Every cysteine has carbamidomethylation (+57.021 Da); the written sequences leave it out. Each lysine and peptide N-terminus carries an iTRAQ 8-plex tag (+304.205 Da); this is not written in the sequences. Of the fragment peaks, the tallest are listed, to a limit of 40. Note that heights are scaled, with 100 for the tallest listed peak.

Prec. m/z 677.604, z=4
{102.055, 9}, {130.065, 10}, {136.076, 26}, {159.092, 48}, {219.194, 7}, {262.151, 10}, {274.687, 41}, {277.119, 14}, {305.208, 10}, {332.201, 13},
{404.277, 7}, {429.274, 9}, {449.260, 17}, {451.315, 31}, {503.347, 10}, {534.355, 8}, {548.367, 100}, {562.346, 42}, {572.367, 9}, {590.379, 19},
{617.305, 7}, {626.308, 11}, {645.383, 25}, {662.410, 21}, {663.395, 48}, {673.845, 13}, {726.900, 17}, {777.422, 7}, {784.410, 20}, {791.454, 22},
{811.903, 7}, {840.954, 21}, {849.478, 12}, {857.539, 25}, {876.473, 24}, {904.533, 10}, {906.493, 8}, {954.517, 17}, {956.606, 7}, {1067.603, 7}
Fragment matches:
- 451.32: y1+ +K
- 548.37: y2+ +P
- 274.69: y2++
- 662.41: y3+ +N
- 791.45: y4+ +E
- 904.53: y5+ +L
- 1067.60: y6+ +Y
- 449.26: b2+ +SG
- 562.35: b3+ +I
- 663.40: b4+ +T
- 849.48: b5+ +W
- 906.49: b6+ +G
- 645.38: b4-H2O+
- 534.36: a3+
- 277.12: int FE
- 102.06: imm. E
- 136.08: imm. Y
- 159.09: imm. W
- 305.21: intact tag
Assignment: SGITWGEDTLFEYLENPK (0.99)
Modifications: only the fixed ones; Formula: C110[13C]14H187N27[15N]2O38; Intensity explained: 65%; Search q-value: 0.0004; From protein: Cytochrome c domain-containing protein (PTTT1_LOCUS8145, A0A8J9SZX4); Location: 55-72; Species: Phaeodactylum tricornutum; Order not shown by the fragments: S1-G2, E7-E12

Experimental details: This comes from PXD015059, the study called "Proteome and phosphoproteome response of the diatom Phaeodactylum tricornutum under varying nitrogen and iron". Sample species: Phaeodactylum tricornutum. Sample details: material: cells. Protein digestion was performed with trypsin. Instrument | LTQ Orbitrap Velos.